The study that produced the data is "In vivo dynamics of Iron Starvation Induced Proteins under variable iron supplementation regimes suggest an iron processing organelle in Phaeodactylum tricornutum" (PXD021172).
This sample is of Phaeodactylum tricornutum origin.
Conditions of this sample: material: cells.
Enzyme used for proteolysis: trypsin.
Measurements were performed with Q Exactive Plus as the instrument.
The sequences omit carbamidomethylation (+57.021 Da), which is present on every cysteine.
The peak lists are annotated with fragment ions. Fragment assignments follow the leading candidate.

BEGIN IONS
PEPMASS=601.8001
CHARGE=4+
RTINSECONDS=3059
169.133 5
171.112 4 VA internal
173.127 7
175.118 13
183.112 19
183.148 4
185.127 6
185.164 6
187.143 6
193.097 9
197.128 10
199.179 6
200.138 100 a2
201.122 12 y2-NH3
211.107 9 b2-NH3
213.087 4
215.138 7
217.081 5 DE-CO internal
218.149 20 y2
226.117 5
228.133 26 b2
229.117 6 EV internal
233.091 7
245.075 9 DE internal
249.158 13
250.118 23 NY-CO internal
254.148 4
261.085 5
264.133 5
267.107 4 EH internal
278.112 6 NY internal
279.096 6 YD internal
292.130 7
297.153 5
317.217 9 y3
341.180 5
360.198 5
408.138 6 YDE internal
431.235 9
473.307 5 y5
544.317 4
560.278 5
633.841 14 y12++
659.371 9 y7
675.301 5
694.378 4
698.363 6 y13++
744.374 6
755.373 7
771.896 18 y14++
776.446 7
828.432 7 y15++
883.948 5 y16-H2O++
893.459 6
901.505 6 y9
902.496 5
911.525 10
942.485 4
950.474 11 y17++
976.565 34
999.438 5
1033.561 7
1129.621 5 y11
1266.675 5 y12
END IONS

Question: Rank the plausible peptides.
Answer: NLNYDEIFEHEVKNGEGVVAK [0.99]